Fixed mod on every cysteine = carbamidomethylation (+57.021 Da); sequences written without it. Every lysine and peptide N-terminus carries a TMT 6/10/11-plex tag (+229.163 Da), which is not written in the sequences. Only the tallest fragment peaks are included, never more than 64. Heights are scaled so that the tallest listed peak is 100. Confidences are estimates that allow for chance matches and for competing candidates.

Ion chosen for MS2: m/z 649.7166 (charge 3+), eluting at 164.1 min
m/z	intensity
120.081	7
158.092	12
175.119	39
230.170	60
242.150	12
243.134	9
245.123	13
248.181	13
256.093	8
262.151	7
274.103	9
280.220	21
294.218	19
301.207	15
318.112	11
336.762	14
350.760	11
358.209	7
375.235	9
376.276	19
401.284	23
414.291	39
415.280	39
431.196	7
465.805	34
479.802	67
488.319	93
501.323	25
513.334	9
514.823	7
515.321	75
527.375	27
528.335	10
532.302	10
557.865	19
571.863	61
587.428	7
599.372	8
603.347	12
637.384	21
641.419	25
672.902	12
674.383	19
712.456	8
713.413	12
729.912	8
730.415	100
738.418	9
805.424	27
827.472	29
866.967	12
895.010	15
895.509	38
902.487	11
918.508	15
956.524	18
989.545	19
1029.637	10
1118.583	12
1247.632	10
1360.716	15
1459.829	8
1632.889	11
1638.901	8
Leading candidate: KLEEALMADILSR (very high, 99%)
Mods: only the fixed ones; Molecular formula: C80[13C]8H153N19[15N]2O25S; Calculated monoisotopic mass: 1946.1276 Da; Precursor error: +0.2 ppm; Bonds covered: 12 of 12; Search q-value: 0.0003; Protein match: Methyl-CpG-binding domain protein 2 (MBD2, Q9UBB5); Position in protein: 382-394; Taxon: Homo sapiens; Neutral mass: 1946.128 Da
Peak identities: y1-NH3 (158.092), y1 (175.119), whole tag (230.170), internal LE (243.134), y2-NH3 (245.123), y2 (262.151), b1²⁺ (294.218), internal MAD (318.112), b2²⁺ (350.760), y3-NH3 (358.209), y3 (375.235), b3²⁺ (415.280), internal LMAD (431.196), b4²⁺ (479.802), y4 (488.319), b5²⁺ (515.321), b6²⁺ (571.863), b1 (587.428), y5 (603.347), b7²⁺ (637.384), b8²⁺ (672.902), y6 (674.383), b9²⁺ (730.415), y7 (805.424), y8 (918.508), y9 (989.545), b5 (1029.637), y10 (1118.583), y11 (1247.632), y12 (1360.716), b9 (1459.829)

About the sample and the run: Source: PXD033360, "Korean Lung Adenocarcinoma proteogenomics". Species sampled: Homo sapiens. The digestion used trypsin. The instrument in this experiment was Q Exactive; ions were fragmented by HCD.